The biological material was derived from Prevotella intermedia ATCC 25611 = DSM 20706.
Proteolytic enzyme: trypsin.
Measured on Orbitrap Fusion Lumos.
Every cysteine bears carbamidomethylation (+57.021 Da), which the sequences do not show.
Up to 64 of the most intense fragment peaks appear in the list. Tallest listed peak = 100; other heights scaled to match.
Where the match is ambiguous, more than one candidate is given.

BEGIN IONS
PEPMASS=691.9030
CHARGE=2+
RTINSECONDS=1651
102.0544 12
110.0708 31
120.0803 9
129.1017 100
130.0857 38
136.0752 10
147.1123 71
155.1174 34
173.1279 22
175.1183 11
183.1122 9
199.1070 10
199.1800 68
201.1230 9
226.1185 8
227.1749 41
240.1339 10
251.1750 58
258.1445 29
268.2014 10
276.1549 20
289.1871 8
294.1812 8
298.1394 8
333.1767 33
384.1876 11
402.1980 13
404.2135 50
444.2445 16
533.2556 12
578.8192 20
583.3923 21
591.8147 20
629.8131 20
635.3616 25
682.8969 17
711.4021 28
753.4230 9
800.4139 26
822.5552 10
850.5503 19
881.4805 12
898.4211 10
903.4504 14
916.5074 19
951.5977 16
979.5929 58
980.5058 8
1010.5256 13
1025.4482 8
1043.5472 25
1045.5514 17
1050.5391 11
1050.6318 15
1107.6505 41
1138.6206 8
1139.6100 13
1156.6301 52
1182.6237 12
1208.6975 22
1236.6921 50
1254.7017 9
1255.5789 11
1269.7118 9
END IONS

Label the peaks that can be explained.
* 102.05 = immonium E
* 129.10 = y1-H2O
* 130.09 = y1-NH3
* 147.11 = y1
* 173.13 = internal LS-CO
* 183.11 = internal LS-H2O
* 199.18 = a2
* 201.12 = internal LS
* 227.17 = b2
* 258.14 = y2-H2O
* 276.15 = y2
* 333.18 = y3
* 404.21 = y4
* 533.26 = y5
* 578.82 = y11²⁺
* 583.39 = b5
* 635.36 = y12²⁺
* 682.90 = parent-H2O²⁺
* 800.41 = y8
* 822.56 = a8
* 850.55 = b8
* 951.60 = a9
* 979.59 = b9
* 1043.55 = y10
* 1050.63 = b10
* 1107.65 = b11
* 1138.62 = y11-H2O
* 1139.61 = y11-NH3
* 1156.63 = y11
* 1208.70 = a12
* 1236.69 = b12
* 1269.71 = y12

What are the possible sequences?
{"IILSRPAVEAGEK": "high, 99%"}

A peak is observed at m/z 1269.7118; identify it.
m/z 1269.7118 is assigned as y12, that is, the last 12 residues (ILSRPAVEAGEK), charge 1+.

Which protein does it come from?
PhoH-like protein (CTI18_07220, A0A2G8IC93), residues 154 to 166 (other genes whose proteins hold it: 12).